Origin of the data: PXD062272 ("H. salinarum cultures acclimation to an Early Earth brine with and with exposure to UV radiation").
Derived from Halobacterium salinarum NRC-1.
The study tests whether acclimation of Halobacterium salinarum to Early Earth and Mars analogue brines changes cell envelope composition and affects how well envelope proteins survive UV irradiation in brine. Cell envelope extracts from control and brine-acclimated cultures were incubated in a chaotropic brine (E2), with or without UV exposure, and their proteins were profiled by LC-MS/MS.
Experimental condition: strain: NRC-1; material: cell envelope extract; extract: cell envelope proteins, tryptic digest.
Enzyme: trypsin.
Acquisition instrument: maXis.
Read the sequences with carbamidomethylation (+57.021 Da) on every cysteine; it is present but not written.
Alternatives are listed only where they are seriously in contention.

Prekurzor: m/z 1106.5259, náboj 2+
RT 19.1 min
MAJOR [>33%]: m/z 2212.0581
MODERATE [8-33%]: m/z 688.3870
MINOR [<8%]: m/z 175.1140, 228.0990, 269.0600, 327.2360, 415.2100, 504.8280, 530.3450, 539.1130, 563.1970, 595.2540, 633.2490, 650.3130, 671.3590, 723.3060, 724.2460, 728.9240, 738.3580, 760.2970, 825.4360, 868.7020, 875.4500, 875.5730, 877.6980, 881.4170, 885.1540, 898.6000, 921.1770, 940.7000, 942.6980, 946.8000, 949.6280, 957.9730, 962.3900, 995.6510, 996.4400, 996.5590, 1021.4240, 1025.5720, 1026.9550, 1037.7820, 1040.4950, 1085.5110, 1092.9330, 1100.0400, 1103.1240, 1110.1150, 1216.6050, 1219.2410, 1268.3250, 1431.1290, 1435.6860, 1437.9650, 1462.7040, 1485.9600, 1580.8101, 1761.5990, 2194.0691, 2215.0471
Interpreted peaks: [(671.3590, "y5-17"), (688.3870, "y5"), (957.9730, "y16(2+)"), (996.4400, "b9"), (1216.6050, "y10"), (2212.0581, "parent")]
Match: (pyro)-QGEHEAFTLGWVADYPRPR
Estimated confidence: 0.60